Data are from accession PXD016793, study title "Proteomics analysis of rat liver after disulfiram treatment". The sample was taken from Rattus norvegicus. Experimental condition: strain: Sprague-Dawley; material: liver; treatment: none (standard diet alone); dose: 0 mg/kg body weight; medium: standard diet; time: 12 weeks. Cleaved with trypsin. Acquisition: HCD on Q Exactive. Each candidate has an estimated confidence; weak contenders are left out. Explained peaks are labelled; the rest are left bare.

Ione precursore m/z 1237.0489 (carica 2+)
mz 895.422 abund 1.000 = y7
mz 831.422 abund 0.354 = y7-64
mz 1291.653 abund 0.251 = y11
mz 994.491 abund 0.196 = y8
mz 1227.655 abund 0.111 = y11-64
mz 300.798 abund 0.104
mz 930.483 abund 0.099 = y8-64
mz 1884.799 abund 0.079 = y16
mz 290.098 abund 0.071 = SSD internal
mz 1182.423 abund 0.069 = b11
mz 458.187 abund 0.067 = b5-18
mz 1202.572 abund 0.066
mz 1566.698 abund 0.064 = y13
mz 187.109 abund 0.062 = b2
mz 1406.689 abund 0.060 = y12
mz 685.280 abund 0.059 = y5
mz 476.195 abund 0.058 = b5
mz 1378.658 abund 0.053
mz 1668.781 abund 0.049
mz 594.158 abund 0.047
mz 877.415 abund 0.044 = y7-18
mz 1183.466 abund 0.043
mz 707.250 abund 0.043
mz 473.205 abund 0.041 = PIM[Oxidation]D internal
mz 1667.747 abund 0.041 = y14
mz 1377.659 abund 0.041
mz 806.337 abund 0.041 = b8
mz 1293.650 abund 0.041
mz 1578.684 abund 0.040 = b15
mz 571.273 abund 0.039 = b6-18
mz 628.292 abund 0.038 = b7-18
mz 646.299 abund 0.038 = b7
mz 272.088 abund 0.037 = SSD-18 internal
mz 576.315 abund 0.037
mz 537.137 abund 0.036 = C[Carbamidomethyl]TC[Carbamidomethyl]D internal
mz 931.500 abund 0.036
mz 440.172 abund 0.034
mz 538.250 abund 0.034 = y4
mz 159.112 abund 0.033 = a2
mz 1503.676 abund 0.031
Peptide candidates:
- SVSSDLGC[Carbamidomethyl]TC[Carbamidomethyl]DPSIVPIM[Oxidation]DFEK (confidence 0.99)
Modified residues: carbamidomethylation on C8, carbamidomethylation on C10 and oxidation on M18; Chemical formula: C103H165N25O39S3; Calculated monoisotopic mass: 2472.0859 Da; Matched intensity: 83%; Bonds covered: 12 of 21; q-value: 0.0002; Protein match: Ectonucleotide pyrophosphatase/phosphodiesterase family member 1 (Enpp1, Q924C3)